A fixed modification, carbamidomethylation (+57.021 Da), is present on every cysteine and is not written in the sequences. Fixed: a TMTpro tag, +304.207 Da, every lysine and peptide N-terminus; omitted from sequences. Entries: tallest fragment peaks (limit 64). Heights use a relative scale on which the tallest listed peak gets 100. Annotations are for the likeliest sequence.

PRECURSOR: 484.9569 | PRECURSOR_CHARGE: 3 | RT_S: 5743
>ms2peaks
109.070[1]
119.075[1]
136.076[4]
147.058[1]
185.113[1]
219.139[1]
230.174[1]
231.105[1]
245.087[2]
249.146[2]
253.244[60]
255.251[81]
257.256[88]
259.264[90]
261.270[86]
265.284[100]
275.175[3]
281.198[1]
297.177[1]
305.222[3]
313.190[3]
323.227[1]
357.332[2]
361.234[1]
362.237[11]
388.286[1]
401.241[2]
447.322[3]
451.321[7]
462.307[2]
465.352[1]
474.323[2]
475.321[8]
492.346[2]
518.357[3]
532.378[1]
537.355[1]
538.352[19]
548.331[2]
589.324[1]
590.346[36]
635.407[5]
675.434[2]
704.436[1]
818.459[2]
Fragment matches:
* 362.24 = b1
* 447.32 = a2
* 451.32 = y1
* 475.32 = b2
* 538.35 = y2
* 590.35 = b3
* 635.41 = y3
* 818.46 = b5
Putative IDs:
1. GLDLDPSK (90%)
Mods: only the fixed ones | Chemical formula: C52[13C]14H111N11[15N]4O20 | Error: +0.5 ppm | Intensity explained: 14% | Order not fixed by the main ion series: L4-D5

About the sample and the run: The sample originates from Cricetulus griseus. Conditions of this sample: run type: fraction series; strain: CHO-K1 GS; material: cells; extract: tryptic peptides, high pH reversed-phase fraction; fraction: fraction 2. The protease used was trypsin. Data were collected on timsTOF Pro.